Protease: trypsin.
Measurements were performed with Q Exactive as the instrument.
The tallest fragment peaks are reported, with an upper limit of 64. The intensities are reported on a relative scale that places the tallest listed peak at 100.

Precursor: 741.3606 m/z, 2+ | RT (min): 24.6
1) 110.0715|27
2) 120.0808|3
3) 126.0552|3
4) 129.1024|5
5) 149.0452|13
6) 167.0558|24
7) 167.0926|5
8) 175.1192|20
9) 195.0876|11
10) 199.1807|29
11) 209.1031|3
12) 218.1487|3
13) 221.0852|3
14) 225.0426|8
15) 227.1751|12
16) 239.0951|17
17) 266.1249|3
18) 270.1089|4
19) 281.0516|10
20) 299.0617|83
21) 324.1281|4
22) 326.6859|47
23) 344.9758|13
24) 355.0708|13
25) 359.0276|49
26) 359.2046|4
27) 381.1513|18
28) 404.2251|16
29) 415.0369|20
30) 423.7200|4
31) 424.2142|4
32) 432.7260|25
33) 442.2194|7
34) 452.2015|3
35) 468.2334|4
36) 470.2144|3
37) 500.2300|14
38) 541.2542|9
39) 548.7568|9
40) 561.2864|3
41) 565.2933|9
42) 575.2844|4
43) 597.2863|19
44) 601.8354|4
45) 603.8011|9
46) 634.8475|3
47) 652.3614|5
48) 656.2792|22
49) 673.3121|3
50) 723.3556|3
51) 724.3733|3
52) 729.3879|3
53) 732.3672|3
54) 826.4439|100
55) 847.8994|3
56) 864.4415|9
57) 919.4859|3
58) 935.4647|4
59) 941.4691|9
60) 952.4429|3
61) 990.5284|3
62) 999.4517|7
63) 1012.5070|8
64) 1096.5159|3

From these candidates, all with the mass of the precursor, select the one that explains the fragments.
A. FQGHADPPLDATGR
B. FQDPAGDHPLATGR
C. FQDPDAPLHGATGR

Option A, FQGHADPPLDATGR. b and y ions matched in the spectrum: 11 for A, 3 for B and 3 for C.

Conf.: confident, 99%
Fragment annotation:
110.07  immonium H
120.08  immonium F
175.12  y(1)
266.12  int GHA
324.13  int HAD
381.15  int GHAD
404.23  y(4)
442.22  a(4)
452.20  b(4)-18
470.21  b(4)
541.25  b(5)
575.28  y(11)^2
603.80  y(12)^2
656.28  b(6)
729.39  y(7)
826.44  y(8)
941.47  y(9)
1012.51  y(10)